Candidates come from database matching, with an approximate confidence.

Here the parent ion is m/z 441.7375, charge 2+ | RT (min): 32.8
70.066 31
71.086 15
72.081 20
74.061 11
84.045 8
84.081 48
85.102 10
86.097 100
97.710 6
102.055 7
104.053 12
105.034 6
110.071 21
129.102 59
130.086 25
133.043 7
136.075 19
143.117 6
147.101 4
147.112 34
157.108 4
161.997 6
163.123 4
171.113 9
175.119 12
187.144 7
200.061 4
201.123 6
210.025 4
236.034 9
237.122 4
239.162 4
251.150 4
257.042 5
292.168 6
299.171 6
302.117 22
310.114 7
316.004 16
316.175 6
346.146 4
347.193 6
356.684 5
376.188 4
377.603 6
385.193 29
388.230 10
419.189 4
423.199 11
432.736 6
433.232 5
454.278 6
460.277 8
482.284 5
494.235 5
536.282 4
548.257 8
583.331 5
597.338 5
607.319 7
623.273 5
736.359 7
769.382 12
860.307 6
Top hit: LGDHLAEK [75%] / LGDHIAEK [25%]
Peak assignments for the first candidate: imm. L/I 86.10; y1-H2O+ 129.10; imm. K-NH3 84.08; y1+ 147.11; y7++ 385.19; y1-NH3+ 130.09; imm. H 110.07; y7+ 769.38; b4+ 423.20; b2+ 171.11; y4+ 460.28; imm. E-H2O 84.05; imm. E 102.06; int GDH 310.11; b6+ 607.32; b7+ 736.36; parent-H2O++ 432.74; y3+ 347.19; y5++ 299.17; a2+ 143.12; y5+ 597.34; y6++ 356.68; b5+ 536.28; int HL 251.15; y7-H2O++ 376.19

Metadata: The study covers Homo sapiens and Mus musculus. The protease here was trypsin. The instrument in this experiment was Q Exactive.